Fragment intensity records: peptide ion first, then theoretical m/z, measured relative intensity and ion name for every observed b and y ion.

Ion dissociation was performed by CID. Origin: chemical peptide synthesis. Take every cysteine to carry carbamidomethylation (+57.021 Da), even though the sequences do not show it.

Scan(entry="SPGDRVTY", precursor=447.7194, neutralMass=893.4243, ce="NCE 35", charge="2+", mzs=[182.081,185.092,242.114,283.129,306.659,355.677,357.140,382.197,404.203,513.242,538.298,612.310,653.325,710.347,713.358,807.400], intensities=[230,120,30,170,20,40,330,20,999,40,60,220,70,549,360,30], ion=["y_1","b_2","b_3","y_2","b_6++","y_6++","b_4","y_3","y_7++","b_5","y_4","b_6","y_5","y_6","b_7","y_7"])

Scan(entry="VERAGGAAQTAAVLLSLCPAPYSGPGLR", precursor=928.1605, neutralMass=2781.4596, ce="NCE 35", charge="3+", mzs=[385.219,423.727,442.277,456.257,499.299,507.772,542.281,586.331,587.787,591.815,641.337,644.329,648.357,687.845,704.899,712.374,748.415,749.394,800.929,804.957,840.432,846.447,850.464,884.972,885.982,917.484,941.480,969.017,972.025,1012.517,1014.537,1017.544,1036.054,1071.572,1083.554,1099.075,1107.091,1135.602,1142.591,1171.102,1174.567,1182.623,1199.631,1287.651,1295.707,1304.681,1374.683,1408.791,1487.767,1608.907,1768.937], intensities=[10,20,30,20,50,30,20,90,120,40,10,10,70,20,90,20,80,40,30,140,60,350,60,619,250,50,10,170,10,20,999,40,20,10,30,80,20,20,100,20,609,40,10,80,40,50,80,20,20,30,10], ion=["b_3","y_8++","y_4","b_4","y_5","y_10++","b_12++","y_6","y_11++","b_13++","b_7","y_12++","b_14++","y_13++","b_15++","b_8","b_16++","y_7","y_15++","b_17++","b_9","y_8","y_16++","b_18++","y_17++","y_9","b_10","b_20++","y_19++","b_11","y_10","b_21++","y_20++","y_21++","b_12","b_22++","y_22++","y_23++","b_23++","b_24++","y_11","b_13","y_25++","y_12","b_14","b_27++","y_13","b_15","y_14","b_17","b_18"])

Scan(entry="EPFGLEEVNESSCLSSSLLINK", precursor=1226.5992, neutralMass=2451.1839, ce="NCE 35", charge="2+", mzs=[374.240,431.193,487.324,544.277,600.408,654.845,673.319,687.440,774.472,776.388,802.362,825.922,861.504,901.430,974.588,1011.507,1015.473,1113.552,1134.619,1144.516,1162.078,1308.683,1318.580,1437.725,1478.610,1551.768,1591.694,1650.837,1678.726,1765.759,1779.879,1852.791,1908.922,1965.875], intensities=[40,10,110,40,90,10,80,120,210,20,80,20,280,110,150,50,70,120,200,110,70,549,20,220,40,999,90,310,20,40,250,20,170,30], ion=["y_3","b_4","y_4","b_5","y_5","y_12++","b_6","y_6","y_7","y_14++","b_7","y_15++","y_8","b_8","y_9","y_18++","b_9","y_20++","y_10","b_10","y_21++","y_12","b_12","y_13","b_13","y_14","b_14","y_15","b_15","b_16","y_16","b_17","y_17","b_18"])

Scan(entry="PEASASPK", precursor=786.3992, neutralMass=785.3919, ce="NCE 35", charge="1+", mzs=[227.103,244.166,298.140,331.198,385.172,402.235,456.209,489.267,543.241,560.304,640.294,689.346], intensities=[60,130,350,310,130,70,120,250,649,999,130,70], ion=["b_2","y_2","b_3","y_3","b_4","y_4","b_5","y_5","b_6","y_6","b_7","y_7"])

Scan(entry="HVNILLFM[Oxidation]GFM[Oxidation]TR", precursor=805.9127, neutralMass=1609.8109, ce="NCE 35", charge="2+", mzs=[237.135,276.167,351.178,419.253,423.202,464.262,492.770,517.744,570.270,574.286,577.346,627.292,668.333,687.849,690.430,718.857,737.383,774.327,837.498,921.396,984.534,1034.480,1041.555,1147.564,1188.623,1260.648,1335.659,1374.691,1436.707,1473.759], intensities=[40,20,30,10,20,90,10,20,30,20,140,80,10,20,170,20,10,999,50,190,60,180,10,150,20,50,10,270,30,20], ion=["b_2","y_2","b_3","b_7++","y_3","b_4","b_8++","y_8++","y_4","y_9++","b_5","y_5","b_11++","y_11++","b_6","b_12++","y_12++","y_6","b_7","y_7","b_8","y_8","b_9","y_9","b_10","y_10","b_11","y_11","b_12","y_12"])

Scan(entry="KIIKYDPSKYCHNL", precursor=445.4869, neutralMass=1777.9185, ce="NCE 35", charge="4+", mzs=[242.186,246.145,278.802,340.164,353.652,355.270,358.550,378.506,381.231,412.904,417.700,429.758,432.861,461.216,466.248,475.559,483.365,509.742,511.934,513.254,537.321,543.234,549.949,550.948,567.256,646.429,648.788,706.298,712.835,761.456,769.377], intensities=[10,20,20,20,30,20,40,20,310,160,70,220,40,10,20,20,20,999,120,140,20,20,470,589,30,10,40,20,40,50,20], ion=["b_2","y_2","y_6+++","y_8+++","y_5++","b_3","b_9+++","y_9+++","b_6++","b_10+++","y_6++","b_7++","y_10+++","y_7++","b_11+++","y_11+++","b_4","y_8++","b_12+++","y_12+++","b_9++","y_4","b_13+++","y_13+++","y_9++","b_5","y_10++","y_5","y_11++","b_6","y_12++"])

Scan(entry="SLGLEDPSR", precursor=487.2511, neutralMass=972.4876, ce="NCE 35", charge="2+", mzs=[201.123,258.145,359.204,371.229,387.193,443.735,474.231,500.271,603.273,615.298,716.357,773.379], intensities=[260,170,180,230,80,40,280,90,719,100,90,999], ion=["b_2","b_3","y_3","b_4","y_7++","y_8++","y_4","b_5","y_5","b_6","y_6","y_7"])

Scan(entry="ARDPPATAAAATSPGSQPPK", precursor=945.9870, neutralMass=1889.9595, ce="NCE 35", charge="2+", mzs=[341.218,343.172,591.809,608.315,613.330,677.852,709.363,710.383,711.852,726.378,774.904,775.882,780.400,797.415,824.408,832.418,851.437,872.934,898.463,910.469,922.474,969.500,993.511,1040.537,1094.559,1111.574,1181.591,1182.611,1278.644,1283.659,1335.665,1354.696,1422.697,1451.749,1548.802,1550.756,1663.829], intensities=[370,300,20,40,20,20,40,270,110,10,70,50,70,120,100,40,100,50,90,70,170,80,110,70,170,60,290,210,10,40,30,20,90,10,739,999,40], ion=["y_3","b_3","y_13++","b_6","y_6","y_15++","b_7","y_7","b_16++","y_16++","y_17++","b_17++","b_8","y_8","b_18++","y_18++","b_9","b_19++","y_9","y_19++","b_10","y_10","b_11","y_11","b_12","y_12","b_13","y_13","b_14","y_14","b_15","y_15","b_16","y_16","y_17","b_17","y_18"])

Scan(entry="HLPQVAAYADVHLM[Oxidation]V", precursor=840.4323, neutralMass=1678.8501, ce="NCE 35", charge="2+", mzs=[251.150,265.122,359.206,378.206,440.737,476.262,482.234,515.265,533.769,553.271,575.330,583.304,602.805,614.333,646.367,651.833,666.834,708.375,715.361,717.404,729.360,771.903,781.893,800.397,880.468,951.505,963.460,1034.498,1066.532,1105.535,1165.600,1204.603,1302.659,1332.662,1415.743,1429.714], intensities=[150,10,20,30,30,20,40,80,30,30,70,50,20,300,50,240,40,190,400,90,60,180,519,130,60,40,100,140,310,100,120,70,40,10,30,999], ion=["b_2","y_2","b_7++","y_3","b_8++","b_4","y_8++","y_4","b_10++","y_10++","b_5","b_11++","y_11++","y_5","b_6","b_12++","y_12++","b_13++","y_13++","b_7","y_6","y_14++","b_14++","y_7","b_8","b_9","y_8","y_9","b_10","y_10","b_11","y_11","b_12","y_12","b_13","y_13"])

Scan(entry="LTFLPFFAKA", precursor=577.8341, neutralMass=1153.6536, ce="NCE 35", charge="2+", mzs=[215.139,218.150,289.187,340.692,362.207,397.234,436.255,470.768,475.292,521.292,533.310,572.344,680.377,719.413,793.461,866.481,937.518,940.529,1041.577], intensities=[180,100,20,20,140,20,40,170,450,150,150,50,999,50,200,60,190,669,70], ion=["b_2","y_2","y_3","y_6++","b_3","y_7++","y_4","y_8++","b_4","y_9++","b_9++","b_5","y_6","b_6","y_7","b_7","b_8","y_8","y_9"])

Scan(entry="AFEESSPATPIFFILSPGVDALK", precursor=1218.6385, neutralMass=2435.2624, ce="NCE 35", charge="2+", mzs=[446.261,477.198,545.329,602.351,651.262,653.874,699.404,786.436,819.352,844.985,893.511,899.520,920.400,937.027,980.543,1012.604,1017.452,1045.064,1109.586,1130.536,1159.672,1183.120,1277.605,1306.741,1419.825,1424.673,1516.877,1537.757,1617.925,1650.841,1688.962,1737.873,1786.015], intensities=[77,58,19,77,115,38,864,884,58,38,154,480,269,77,77,365,38,135,58,115,327,135,77,230,19,192,999,115,211,154,38,211,384], ion=["y_4","b_4","y_5","y_6","b_6","y_12++","y_7","y_8","b_8","y_16++","y_17++","y_9","b_9","y_18++","y_19++","y_10","b_10","y_20++","y_21++","b_11","y_11","y_22++","b_12","y_12","y_13","b_13","y_14","b_14","y_15","b_15","y_16","b_16","y_17"])

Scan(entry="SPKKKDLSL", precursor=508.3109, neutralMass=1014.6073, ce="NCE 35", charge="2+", mzs=[185.092,219.134,288.174,313.187,332.218,342.706,352.221,399.248,416.269,441.282,442.764,447.245,464.795,569.377,575.340,684.404,703.435,797.488,831.530,884.520], intensities=[70,140,20,50,40,30,10,360,999,60,899,20,280,60,130,100,420,130,160,20], ion=["b_2","y_2","y_5++","b_3","y_3","b_6++","y_6++","b_7++","y_7++","b_4","b_8++","y_4","y_8++","b_5","y_5","b_6","y_6","b_7","y_7","b_8"])

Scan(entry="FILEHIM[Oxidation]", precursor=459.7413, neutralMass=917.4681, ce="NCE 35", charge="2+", mzs=[166.053,261.160,279.137,329.665,374.244,386.207,416.196,503.286,545.239,640.345,658.323,753.429,771.407], intensities=[10,300,10,30,30,20,40,10,90,20,999,30,40], ion=["y_1","b_2","y_2","y_5++","b_3","y_6++","y_3","b_4","y_4","b_5","y_5","b_6","y_6"])

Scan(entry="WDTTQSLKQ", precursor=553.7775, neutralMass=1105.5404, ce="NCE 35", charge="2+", mzs=[275.171,302.114,388.255,403.161,460.738,475.287,480.743,504.209,603.346,632.267,704.394,719.299,805.441,832.384,920.468,960.479], intensities=[549,380,130,180,20,470,40,90,200,160,370,50,999,380,210,709], ion=["y_2","b_2","y_3","b_3","y_8++","y_4","b_8++","b_4","y_5","b_5","y_6","b_6","y_7","b_7","y_8","b_8"])